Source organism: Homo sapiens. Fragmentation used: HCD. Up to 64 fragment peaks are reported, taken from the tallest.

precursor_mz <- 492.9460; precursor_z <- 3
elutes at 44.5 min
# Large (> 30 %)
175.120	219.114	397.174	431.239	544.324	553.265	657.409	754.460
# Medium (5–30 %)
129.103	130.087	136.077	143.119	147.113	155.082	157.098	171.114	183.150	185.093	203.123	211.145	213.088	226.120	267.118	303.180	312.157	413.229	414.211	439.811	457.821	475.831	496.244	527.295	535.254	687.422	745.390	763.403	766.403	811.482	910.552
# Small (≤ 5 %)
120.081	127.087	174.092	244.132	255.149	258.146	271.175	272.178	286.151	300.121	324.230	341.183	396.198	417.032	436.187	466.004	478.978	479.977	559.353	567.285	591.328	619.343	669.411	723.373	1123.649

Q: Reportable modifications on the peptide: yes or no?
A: No, nothing to report.

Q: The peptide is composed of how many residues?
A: It has 14 residues.

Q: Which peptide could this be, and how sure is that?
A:
- VAPSPDVGPLLQQR - very high

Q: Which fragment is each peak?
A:
127.087 → internal GP-CO
129.103 → internal VG-CO
143.119 → a2
155.082 → internal GP
157.098 → internal VG
171.114 → b2
175.120 → y1
183.150 → internal PL-CO
185.093 → internal PS
211.145 → internal PL
213.088 → internal PD
286.151 → y2-NH3
300.121 → internal SPD
303.180 → y2
312.157 → internal PDV
324.230 → internal PLL
397.174 → internal PSPD
413.229 → y3-H2O
414.211 → y3-NH3
431.239 → y3
496.244 → internal PSPDV
527.295 → y4-NH3
544.324 → y4
553.265 → internal PSPDVG
567.285 → b6
657.409 → y5
723.373 → b8
754.460 → y6
811.482 → y7
910.552 → y8

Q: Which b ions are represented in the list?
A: b2, b6 and b8.

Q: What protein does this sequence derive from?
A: Proline-rich protein 14 (PRR14, Q9BWN1), residues 550 to 563.

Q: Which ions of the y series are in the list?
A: y1, y2, y3, y4, y5, y6, y7 and y8.